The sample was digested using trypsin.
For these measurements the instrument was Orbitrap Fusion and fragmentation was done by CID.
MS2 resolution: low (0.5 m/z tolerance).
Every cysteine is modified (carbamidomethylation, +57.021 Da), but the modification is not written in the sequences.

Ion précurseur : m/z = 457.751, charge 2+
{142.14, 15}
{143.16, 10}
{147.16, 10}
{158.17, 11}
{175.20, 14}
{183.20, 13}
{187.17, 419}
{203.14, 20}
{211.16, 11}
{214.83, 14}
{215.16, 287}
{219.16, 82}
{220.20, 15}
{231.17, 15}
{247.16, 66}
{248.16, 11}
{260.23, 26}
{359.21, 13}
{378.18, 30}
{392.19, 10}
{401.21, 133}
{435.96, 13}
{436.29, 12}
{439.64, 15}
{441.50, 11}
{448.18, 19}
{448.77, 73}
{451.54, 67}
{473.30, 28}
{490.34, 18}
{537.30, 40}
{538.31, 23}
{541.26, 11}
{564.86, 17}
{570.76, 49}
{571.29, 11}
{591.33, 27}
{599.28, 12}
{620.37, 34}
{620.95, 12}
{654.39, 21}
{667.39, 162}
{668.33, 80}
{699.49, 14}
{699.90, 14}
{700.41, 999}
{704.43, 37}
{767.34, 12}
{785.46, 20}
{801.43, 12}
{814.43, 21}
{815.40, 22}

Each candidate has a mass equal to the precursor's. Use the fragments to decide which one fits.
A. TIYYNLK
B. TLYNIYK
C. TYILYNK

(A)
Matching b and y ions: 7 for A, 5 for B and 4 for C.

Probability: 0.95
Fragment assignments: 187.17 a2; 215.16 b2; 260.23 y2; 378.18 b3; 448.77 precursor-H2O^2; 537.30 y4; 700.41 y5